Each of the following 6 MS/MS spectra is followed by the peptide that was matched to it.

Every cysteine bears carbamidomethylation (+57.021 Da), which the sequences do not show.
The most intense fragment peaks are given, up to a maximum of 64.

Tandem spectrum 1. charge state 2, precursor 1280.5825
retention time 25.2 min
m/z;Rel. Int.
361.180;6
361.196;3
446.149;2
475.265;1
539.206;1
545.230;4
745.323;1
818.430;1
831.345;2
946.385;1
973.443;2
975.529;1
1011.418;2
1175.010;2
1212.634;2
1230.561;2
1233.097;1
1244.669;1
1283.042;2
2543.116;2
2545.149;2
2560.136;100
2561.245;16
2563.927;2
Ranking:
1) DSDQVAQSDGEESPAAEEQLLGER	90%
Interpreted peaks: 361.180 (y3); 1212.634 (y11); 446.149 (b4); 545.230 (b5); 831.345 (b8); 946.385 (b9); 2560.136 (p)

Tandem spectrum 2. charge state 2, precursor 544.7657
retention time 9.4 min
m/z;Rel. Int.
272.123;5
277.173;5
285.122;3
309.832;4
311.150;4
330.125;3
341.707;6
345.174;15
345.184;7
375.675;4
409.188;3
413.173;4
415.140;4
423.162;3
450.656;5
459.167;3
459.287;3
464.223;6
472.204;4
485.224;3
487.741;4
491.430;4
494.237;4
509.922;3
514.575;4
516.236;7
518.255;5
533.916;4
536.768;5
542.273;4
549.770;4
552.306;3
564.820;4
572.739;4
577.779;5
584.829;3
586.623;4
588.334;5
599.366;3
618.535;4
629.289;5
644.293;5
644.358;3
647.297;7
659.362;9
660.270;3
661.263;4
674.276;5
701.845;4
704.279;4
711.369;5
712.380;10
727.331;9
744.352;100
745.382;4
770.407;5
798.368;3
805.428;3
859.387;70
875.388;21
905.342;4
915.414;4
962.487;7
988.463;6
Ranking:
1) TKDPEDLDR	99%
Interpreted peaks: 518.255 (y4); 647.297 (y5); 744.352 (y6); 859.387 (y7); 494.237 (y8++); 345.174 (b3); 629.289 (y5-H2O); 727.331 (y6-NH3)

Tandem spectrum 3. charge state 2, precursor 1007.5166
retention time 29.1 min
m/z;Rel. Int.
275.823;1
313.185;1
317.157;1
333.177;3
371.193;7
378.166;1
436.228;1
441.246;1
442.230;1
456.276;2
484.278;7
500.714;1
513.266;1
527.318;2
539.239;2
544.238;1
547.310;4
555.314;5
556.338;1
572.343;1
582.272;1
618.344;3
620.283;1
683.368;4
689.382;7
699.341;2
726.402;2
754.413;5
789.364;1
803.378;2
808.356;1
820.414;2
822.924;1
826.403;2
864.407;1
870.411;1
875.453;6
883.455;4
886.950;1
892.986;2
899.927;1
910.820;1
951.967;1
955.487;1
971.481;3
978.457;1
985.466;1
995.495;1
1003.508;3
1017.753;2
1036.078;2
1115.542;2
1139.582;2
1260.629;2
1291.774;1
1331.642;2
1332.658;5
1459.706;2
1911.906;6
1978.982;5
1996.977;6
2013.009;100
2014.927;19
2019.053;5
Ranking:
1) LEGAIAQAEQQGEAALTDAK	99%
Interpreted peaks: 333.177 (y3); 547.310 (y5); 618.344 (y6); 689.382 (y7); 875.453 (y9); 1003.508 (y10); 1260.629 (y12); 1331.642 (y13); 1459.706 (y14); 371.193 (b4); 484.278 (b5); 555.314 (b6); 683.368 (b7); 754.413 (b8); 883.455 (b9); 1139.582 (b11); 527.318 (a6); 313.185 (internal-IAQ)

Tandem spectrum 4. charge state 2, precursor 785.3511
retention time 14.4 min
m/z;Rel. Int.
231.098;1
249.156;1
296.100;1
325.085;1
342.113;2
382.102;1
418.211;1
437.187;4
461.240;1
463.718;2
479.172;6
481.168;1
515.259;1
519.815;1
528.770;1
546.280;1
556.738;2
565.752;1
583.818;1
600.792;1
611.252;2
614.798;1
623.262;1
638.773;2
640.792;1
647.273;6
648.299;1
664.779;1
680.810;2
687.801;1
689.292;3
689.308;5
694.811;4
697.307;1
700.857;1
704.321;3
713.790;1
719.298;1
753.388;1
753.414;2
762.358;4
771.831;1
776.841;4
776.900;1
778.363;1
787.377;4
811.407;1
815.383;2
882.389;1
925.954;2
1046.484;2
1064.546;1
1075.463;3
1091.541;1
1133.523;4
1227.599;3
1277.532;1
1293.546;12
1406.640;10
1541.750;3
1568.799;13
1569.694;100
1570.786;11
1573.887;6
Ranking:
1) YLCSSNRPLHCY	99%
Interpreted peaks: 342.113 (y2); 479.172 (y3); 689.308 (y5); 1046.484 (y8); 1133.523 (y9); 1293.546 (y10); 647.273 (y10++); 1406.640 (y11); 437.187 (b3); 611.252 (b5); 1091.541 (b9); 614.798 (b10++); 694.811 (b11++); 638.773 (y10-NH3++); 249.156 (a2); 776.841 (p-NH3++); 1569.694 (p)

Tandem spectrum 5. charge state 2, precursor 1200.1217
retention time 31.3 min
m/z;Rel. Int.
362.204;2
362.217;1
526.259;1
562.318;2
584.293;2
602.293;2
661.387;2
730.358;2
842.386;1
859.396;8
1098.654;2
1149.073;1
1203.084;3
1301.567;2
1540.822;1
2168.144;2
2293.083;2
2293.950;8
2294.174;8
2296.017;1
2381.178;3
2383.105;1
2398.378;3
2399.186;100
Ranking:
1) ACLGSLQEPESEPVIQVTVGSAK	90%
Interpreted peaks: 362.204 (y4); 562.318 (y6); 661.387 (y7); 1098.654 (y11); 1540.822 (y15); 2168.144 (y21); 602.293 (b6); 730.358 (b7); 859.396 (b8); 1301.567 (b12); 584.293 (b6-H2O)

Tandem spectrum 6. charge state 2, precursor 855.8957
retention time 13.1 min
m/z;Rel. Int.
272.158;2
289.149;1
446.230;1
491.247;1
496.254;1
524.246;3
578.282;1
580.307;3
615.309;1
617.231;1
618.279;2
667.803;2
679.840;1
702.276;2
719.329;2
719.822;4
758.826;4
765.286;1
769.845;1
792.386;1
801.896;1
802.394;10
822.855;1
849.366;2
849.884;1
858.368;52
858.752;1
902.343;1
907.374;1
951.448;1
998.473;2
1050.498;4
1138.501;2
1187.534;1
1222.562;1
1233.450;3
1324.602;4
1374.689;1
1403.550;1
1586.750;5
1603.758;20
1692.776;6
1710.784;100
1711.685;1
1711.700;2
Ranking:
1) DSLAHHGNSPDLYER	90%
Interpreted peaks: 580.307 (y4); 792.386 (y6); 1187.534 (y10); 1324.602 (y11); 524.246 (b5); 496.254 (a5); 1710.784 (p)

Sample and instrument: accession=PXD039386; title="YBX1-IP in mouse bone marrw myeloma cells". Sample origin: Mus musculus. Cell lysis, YBX1 immunoprecipitation, SDS-PAGE, in-gel reduction (DTT), alkylation (iodoacetamide) and trypsin digestion, peptide extraction with acetonitrile/formic acid; LC-MS/MS on Q Exactive HF. Sample details: material: bone marrow myeloma cells; treatment: immunoprecipitation with anti-YBX1 antibody; extract: YBX1 immunoprecipitate, in-gel trypsin digest. The digesting enzyme was trypsin. Fragmentation was carried out by CID, with Q Exactive HF as the instrument.